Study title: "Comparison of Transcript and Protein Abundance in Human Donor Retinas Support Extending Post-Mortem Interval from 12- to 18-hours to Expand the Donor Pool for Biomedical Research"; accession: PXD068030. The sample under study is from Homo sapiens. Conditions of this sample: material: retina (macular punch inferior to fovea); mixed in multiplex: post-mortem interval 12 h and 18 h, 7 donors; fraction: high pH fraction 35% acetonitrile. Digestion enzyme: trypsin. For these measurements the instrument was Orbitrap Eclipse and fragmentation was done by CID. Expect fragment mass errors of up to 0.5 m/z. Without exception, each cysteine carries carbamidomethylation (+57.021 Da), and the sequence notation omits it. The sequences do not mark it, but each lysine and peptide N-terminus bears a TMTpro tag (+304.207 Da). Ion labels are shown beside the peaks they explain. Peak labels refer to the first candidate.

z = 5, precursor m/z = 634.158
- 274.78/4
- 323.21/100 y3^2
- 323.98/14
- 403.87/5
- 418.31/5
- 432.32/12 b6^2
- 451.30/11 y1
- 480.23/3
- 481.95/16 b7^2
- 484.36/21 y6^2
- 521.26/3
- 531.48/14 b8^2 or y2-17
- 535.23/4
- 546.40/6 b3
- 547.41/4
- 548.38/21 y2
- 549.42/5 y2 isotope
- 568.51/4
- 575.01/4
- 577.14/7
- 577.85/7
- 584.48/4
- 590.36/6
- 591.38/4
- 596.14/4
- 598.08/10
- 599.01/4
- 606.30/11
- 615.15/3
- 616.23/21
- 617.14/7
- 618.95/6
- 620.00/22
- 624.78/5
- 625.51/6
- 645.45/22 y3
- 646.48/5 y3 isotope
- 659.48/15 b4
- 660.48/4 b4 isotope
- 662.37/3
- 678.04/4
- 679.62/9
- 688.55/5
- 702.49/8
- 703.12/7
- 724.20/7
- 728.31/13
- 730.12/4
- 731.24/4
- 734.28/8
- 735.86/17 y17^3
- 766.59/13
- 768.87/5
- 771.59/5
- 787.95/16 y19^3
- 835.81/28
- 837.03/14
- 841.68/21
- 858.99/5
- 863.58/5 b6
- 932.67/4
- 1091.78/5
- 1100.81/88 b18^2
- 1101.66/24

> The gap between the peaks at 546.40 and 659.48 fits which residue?
Gap: 113.08 | Match: leucine or isoleucine (L/I) | Residue mass: 113.08

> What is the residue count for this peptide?
24 residues in total.

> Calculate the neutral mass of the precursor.
3165.754 Da, the result of (m/z minus 1.00728) times 5.

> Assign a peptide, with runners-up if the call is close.
* AAVLFGVVNTVACLDHLDPPQPPK | 99%